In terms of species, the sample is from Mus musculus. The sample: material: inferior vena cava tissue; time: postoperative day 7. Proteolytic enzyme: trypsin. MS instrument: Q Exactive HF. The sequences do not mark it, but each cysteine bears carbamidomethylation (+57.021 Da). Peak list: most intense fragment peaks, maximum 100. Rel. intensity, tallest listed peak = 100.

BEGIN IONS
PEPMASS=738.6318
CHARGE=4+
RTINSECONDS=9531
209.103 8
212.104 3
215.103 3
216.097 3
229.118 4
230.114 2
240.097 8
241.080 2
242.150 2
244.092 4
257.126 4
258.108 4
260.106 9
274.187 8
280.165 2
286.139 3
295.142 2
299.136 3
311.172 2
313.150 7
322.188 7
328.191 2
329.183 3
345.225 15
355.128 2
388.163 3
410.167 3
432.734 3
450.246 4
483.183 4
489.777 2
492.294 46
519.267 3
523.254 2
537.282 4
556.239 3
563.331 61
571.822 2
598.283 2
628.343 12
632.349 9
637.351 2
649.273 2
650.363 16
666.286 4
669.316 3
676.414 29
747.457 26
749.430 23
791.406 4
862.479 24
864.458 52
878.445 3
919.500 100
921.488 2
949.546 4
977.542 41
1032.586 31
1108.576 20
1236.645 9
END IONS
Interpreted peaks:
y2 +VR	274.187
y3 +A	345.225
y4 +F	492.294
y5 +A	563.331
y6 +L	676.414
y7 +A	747.457
y8 +D	862.479
y9 +G	919.500
y10 +I	1032.586
b2 +AH	209.103
b3 +L	322.188
b4 +Q	450.246
b5 +S	537.282
b6 +L	650.363
b7 +V	749.430
b8 +D	864.458
b8²⁺	432.734
b9 +L	977.542
b10 +M	1108.576
b11 +Q	1236.645
y11-H2O²⁺	571.822
b5-H2O	519.267
b6-H2O	632.349
a9	949.546
internal GGP	212.104
internal VD	215.103
internal QS	216.097
internal DL	229.118
internal QE-CO	230.114
internal QE-H2O	240.097
internal LQ	242.150
internal EGG	244.092
internal QQ	257.126
internal QE	258.108
internal MQ	260.106
internal IGD	286.139
internal PSQ-H2O	295.142
internal GGPS	299.136
internal LQS-H2O	311.172
internal PSQ	313.150
internal LQS	329.183
internal MQQ	388.163
internal PSQIGD	598.283
Peptide: AHLQSLVDLMQQEGGPSQIGDALAFAVR
ID confidence: 99%
Chemical formula: C128H207N37O41S
Calculated monoisotopic mass: 2950.4971 Da
Precursor mass error: +0.3 ppm
Explained intensity: 92%
Cleavages seen: 19 of 27
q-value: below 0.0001
Protein match: von Willebrand factor (Vwf, Q8CIZ8)
Residues: 1752-1779
Organism: Mus musculus